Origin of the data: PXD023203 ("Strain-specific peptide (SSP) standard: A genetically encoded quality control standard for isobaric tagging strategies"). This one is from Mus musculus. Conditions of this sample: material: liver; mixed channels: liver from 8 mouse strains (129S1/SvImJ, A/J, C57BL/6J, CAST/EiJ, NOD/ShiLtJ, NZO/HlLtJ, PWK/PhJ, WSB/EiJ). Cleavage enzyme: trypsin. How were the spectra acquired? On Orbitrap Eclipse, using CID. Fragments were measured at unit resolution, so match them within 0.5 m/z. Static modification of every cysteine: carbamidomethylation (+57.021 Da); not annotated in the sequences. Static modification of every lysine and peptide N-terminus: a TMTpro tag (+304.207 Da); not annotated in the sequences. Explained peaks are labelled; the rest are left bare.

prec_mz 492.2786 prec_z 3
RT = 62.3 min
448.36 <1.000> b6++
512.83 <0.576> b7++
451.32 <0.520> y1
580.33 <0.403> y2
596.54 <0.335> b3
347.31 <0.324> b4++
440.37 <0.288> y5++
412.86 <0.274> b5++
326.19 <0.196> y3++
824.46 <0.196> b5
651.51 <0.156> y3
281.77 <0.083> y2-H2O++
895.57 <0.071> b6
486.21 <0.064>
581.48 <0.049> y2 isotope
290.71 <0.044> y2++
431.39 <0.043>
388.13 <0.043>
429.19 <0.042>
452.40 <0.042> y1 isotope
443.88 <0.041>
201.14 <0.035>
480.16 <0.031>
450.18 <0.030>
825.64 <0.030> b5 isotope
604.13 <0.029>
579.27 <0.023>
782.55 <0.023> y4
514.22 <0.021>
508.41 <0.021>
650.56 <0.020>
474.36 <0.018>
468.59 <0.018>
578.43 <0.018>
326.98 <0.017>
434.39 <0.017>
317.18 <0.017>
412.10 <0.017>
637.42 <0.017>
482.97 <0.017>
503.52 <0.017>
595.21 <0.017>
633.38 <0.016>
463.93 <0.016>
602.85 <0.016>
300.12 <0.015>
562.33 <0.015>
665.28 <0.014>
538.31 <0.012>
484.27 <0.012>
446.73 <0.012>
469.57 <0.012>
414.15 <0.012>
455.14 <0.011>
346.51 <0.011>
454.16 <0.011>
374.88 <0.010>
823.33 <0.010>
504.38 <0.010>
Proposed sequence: GSFPMAEK, probability 0.99
Modified residues: only the fixed ones; Formula: C54[13C]14H109N11[15N]4O18S; Intensity explained: 84%; Bonds covered: 5 of 7; Species: Mus musculus